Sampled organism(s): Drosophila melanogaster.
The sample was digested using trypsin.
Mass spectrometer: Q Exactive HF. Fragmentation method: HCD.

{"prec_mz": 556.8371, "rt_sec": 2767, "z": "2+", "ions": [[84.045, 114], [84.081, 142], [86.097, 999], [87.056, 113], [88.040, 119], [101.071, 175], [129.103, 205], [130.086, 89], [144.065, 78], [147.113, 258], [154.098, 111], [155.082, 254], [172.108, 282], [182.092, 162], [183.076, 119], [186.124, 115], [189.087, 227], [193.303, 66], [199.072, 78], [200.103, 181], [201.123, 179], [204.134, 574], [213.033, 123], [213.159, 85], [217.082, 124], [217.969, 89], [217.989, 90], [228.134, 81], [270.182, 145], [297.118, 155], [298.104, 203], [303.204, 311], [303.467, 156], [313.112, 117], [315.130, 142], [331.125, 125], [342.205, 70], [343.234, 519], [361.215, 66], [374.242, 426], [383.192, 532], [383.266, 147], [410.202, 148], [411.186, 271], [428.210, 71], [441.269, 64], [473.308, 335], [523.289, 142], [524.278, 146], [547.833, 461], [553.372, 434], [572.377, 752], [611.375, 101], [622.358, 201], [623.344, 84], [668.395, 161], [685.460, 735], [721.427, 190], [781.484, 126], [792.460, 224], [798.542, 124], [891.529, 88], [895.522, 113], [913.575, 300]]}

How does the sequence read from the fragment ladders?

The precursor sits at m/z 556.8371 with charge 2+, so the neutral mass is 1111.660 Da.

y-ion ladder, read starting at the C-terminus, from H2O plus a proton (19.018):
y1 147.113: +128.095 = K
y2 204.134: +57.021 = G
y3 303.204: +99.070 = V
y4 374.242: +71.038 = A
y5 473.308: +99.066 = V
y6 572.377: +99.069 = V
y7 685.460: +113.083 = L/I
y8 798.542: +113.082 = L/I
y9 913.575: +115.033 = D
From: last y ion; to: whole peptide (MH+); difference: 199.09 = perhaps A + Q (order unknown)

With a proton (1.007) as the starting point, the b ladder from the N-terminus reads:
b2 200.103: +199.096 = perhaps A + Q (order unknown)
b3 315.130: +115.027 = D
b4 428.210: +113.080 = L/I

Reading, N- to C-terminus: (199.096 Da)DLLVVAVGK (unresolved stretches are given as masses). L stands for leucine or isoleucine, which have the same mass.

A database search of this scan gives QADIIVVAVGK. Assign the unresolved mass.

The gap of 199.096 is QA, calculated 199.096.
Calculated mass 1111.660 Da; observed 1111.660 Da.

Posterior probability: 99%
Fragment ions: immonium Q-NH3 = 84.045, immonium K-NH3 = 84.081, immonium L/I = 86.097, immonium D = 88.040, a1 = 101.071, y1-H2O = 129.103, y1-NH3 = 130.086, y1 = 147.113, a2 = 172.108, b2-H2O = 182.092, b2-NH3 = 183.076, y2-H2O = 186.124, b2 = 200.103, y2 = 204.134, IV internal = 213.159, AVG internal = 228.134, VVA internal = 270.182, b3-H2O = 297.118, b3-NH3 = 298.104, y3 = 303.204, b3 = 315.130, DII internal = 342.205, y7^2 = 343.234, y4 = 374.242, IVVA internal = 383.266, b4-H2O = 410.202, b4-NH3 = 411.186, b4 = 428.210, DIIV internal = 441.269, y5 = 473.308, b5-H2O = 523.289, p-H2O^2 = 547.833, y6 = 572.377, b6-H2O = 622.358, b6-NH3 = 623.344, y7 = 685.460, b7-H2O = 721.427, b8-H2O = 792.460, y8 = 798.542, b9-H2O = 891.529, y9 = 913.575